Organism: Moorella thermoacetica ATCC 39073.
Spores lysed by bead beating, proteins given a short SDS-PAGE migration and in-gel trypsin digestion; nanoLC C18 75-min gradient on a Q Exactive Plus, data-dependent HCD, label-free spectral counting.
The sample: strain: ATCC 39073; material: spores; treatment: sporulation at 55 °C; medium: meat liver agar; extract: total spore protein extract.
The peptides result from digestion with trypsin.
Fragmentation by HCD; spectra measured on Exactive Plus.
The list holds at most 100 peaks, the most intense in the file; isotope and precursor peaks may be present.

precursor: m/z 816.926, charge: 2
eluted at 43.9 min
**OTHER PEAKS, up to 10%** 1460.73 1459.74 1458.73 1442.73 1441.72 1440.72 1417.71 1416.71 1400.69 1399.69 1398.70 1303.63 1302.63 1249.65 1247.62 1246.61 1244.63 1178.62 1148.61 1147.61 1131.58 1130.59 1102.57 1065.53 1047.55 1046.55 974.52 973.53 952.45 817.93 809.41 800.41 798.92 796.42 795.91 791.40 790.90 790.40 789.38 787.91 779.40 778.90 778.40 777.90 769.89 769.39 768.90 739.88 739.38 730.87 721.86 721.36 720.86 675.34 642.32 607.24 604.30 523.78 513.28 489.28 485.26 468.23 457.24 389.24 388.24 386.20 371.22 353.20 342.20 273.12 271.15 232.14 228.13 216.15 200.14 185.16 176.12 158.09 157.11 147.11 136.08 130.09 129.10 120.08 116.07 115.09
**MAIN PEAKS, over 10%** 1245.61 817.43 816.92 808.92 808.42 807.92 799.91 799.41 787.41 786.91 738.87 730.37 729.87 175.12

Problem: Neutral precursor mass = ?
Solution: 1631.837 Da, found by subtracting 1.00728 from the m/z and multiplying the difference by 2.

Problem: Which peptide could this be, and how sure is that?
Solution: RNIEEFVLEDGRR
ID confidence: confident
Other possibilities: nothing close

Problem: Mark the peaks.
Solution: y1 at 175.12, y3 at 388.24, y12(2+) at 738.87, b2 at 271.15, b4 at 513.28, b5 at 642.32, b6 at 789.38, b9 at 1130.59, b10 at 1245.61, b11 at 1302.63, b12 at 1458.73, b12(2+) at 729.87, y1-H2O at 157.11, y1-NH3 at 158.09, y3-NH3 at 371.22, y4-H2O at 485.26, y9-H2O at 1102.57, b12-H2O at 1440.72, b12-H2O(2+) at 720.86, precursor-H2O(2+) at 807.92, precursor(2+) at 816.92, NI-CO internal at 200.14, NI internal at 228.13, VLE internal at 342.20, Imm-F at 120.08, y1 M+1 at 176.12, y3 M+1 at 389.24, b12-H2O(2+) M+1 at 721.36, b12-H2O(2+) M+2 at 721.86, b12(2+) M+1 at 730.37, b12(2+) M+2 at 730.87, y12(2+) M+1 at 739.38, y12(2+) M+2 at 739.88, precursor-H2O(2+) M+1 at 808.42, precursor-H2O(2+) M+2 at 808.92, precursor-H2O(2+) M+3 at 809.41, precursor(2+) M+1 at 817.43, precursor(2+) M+2 at 817.93, b9 M+1 at 1131.58, b10 M+1 at 1246.61, b10 M+2 at 1247.62, b11 M+1 at 1303.63, b12-H2O M+1 at 1441.72, b12-H2O M+2 at 1442.73, b12 M+1 at 1459.74

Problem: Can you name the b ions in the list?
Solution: b2, b4, b5, b6, b9, b10, b11 and b12.

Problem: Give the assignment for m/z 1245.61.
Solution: m/z 1245.61 is due to b10, that is, the first 10 residues (RNIEEFVLED), charge 1+.